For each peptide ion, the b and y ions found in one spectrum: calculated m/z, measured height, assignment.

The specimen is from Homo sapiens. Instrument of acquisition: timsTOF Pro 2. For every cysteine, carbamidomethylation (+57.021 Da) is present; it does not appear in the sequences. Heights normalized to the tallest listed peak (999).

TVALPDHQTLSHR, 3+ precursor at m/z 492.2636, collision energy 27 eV
1) (399.210, 253) y3
2) (439.733, 493) y7(2+)
3) (497.247, 234) y8(2+)
4) (512.294, 154) y4
5) (545.773, 999) y9(2+)
6) (602.315, 74) y10(2+)
7) (613.342, 426) y5
8) (637.834, 647) y11(2+)
9) (687.368, 284) y12(2+)
10) (741.400, 407) y6
11) (878.459, 62) y7
12) (993.486, 123) y8
13) (1090.539, 191) y9

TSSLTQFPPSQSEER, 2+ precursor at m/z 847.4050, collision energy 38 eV
1) (276.119, 586) b3
2) (304.162, 509) y2
3) (389.203, 538) b4
4) (490.251, 202) b5
5) (520.236, 538) y4
6) (618.309, 250) b6
7) (765.378, 720) b7
8) (832.380, 96) y7
9) (862.430, 394) b8
10) (929.432, 999) y8
11) (1076.501, 355) y9
12) (1204.559, 432) y10
13) (1305.607, 365) y11

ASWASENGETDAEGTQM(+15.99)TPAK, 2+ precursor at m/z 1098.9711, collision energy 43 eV
1) (416.193, 964) b4
2) (416.250, 999) y4
3) (503.225, 193) b5
4) (632.267, 736) b6
5) (978.456, 193) y9
6) (1033.422, 350) b10
7) (1451.632, 386) y14

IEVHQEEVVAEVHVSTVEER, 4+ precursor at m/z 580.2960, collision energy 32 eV
1) (243.134, 45) b2
2) (304.162, 197) y2
3) (304.164, 250) b5(2+)
4) (433.204, 430) y3
5) (433.206, 389) b7(2+)
6) (478.743, 184) y8(2+)
7) (479.261, 184) b4
8) (528.278, 393) y9(2+)
9) (532.273, 168) y4
10) (532.275, 49) b9(2+)
11) (592.799, 217) y10(2+)
12) (607.320, 221) b5
13) (628.318, 438) y11(2+)
14) (633.320, 364) y5
15) (677.852, 188) y12(2+)
16) (720.352, 999) y6
17) (727.386, 106) y13(2+)
18) (736.362, 364) b6
19) (791.907, 98) y14(2+)
20) (819.421, 438) y7
21) (865.405, 385) b7
22) (920.458, 41) y16(2+)
23) (956.480, 205) y8
24) (964.473, 225) b8
25) (1055.548, 98) y9

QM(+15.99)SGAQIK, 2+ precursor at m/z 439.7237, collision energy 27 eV
1) (260.197, 232) y2
2) (276.101, 114) b2
3) (363.133, 74) b3
4) (388.255, 258) y3
5) (420.155, 88) b4
6) (459.293, 200) y4
7) (491.192, 153) b5
8) (516.314, 999) y5
9) (603.346, 953) y6
10) (619.250, 79) b6
11) (750.381, 144) y7

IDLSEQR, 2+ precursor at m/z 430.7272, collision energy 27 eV
1) (229.118, 999) b2
2) (303.178, 424) y2
3) (342.202, 565) b3
4) (432.220, 405) y3
5) (519.252, 877) y4
6) (632.336, 744) y5
7) (747.363, 490) y6

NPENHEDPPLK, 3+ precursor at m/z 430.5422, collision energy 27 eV
1) (260.197, 87) y2
2) (341.146, 162) b3
3) (357.250, 296) y3
4) (418.219, 296) y7(2+)
5) (418.662, 316) b7(2+)
6) (454.302, 999) y4
7) (539.762, 117) y9(2+)
8) (569.329, 87) y5
9) (588.288, 154) y10(2+)
10) (835.431, 42) y7

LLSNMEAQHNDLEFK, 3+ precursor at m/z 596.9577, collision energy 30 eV
1) (227.175, 243) b2
2) (294.181, 320) y2
3) (314.207, 116) b3
4) (423.224, 144) y3
5) (428.250, 72) b4
6) (451.722, 304) y7(2+)
7) (515.751, 116) y8(2+)
8) (536.308, 287) y4
9) (551.270, 177) y9(2+)
10) (615.791, 265) y10(2+)
11) (651.335, 331) y5
12) (681.311, 392) y11(2+)
13) (688.333, 237) b6
14) (738.333, 232) y12(2+)
15) (765.378, 144) y6
16) (781.849, 999) y13(2+)
17) (838.391, 270) y14(2+)
18) (902.437, 144) y7
19) (1030.495, 237) y8
20) (1101.532, 121) y9
21) (1230.575, 121) y10
22) (1253.558, 121) b11

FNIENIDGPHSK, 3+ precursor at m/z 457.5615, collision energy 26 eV
1) (234.145, 110) y2
2) (262.119, 999) b2
3) (371.204, 263) y3
4) (375.203, 428) b3
5) (377.198, 637) y7(2+)
6) (434.220, 549) y8(2+)
7) (468.257, 450) y4
8) (498.741, 450) y9(2+)
9) (504.245, 362) b4
10) (525.278, 659) y5
11) (555.283, 626) y10(2+)
12) (569.270, 362) b10(2+)
13) (612.304, 296) y11(2+)
14) (618.288, 252) b5
15) (640.305, 768) y6
16) (753.389, 736) y7
17) (867.432, 516) y8
18) (996.474, 428) y9

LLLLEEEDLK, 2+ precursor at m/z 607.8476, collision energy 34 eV
1) (227.175, 279) b2
2) (260.197, 341) y2
3) (340.259, 241) b3
4) (375.224, 374) y3
5) (504.266, 374) y4
6) (582.386, 114) b5
7) (633.309, 204) y5
8) (762.352, 999) y6
9) (840.471, 95) b7
10) (875.436, 582) y7
11) (988.520, 289) y8
12) (1101.604, 47) y9

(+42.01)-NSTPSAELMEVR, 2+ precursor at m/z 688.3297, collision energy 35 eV
1) (244.093, 999) b2
2) (274.187, 565) y2
3) (442.193, 434) b4
4) (529.225, 956) b5
5) (776.397, 463) y6
6) (847.434, 767) y7
7) (934.466, 420) y8
8) (1031.519, 391) y9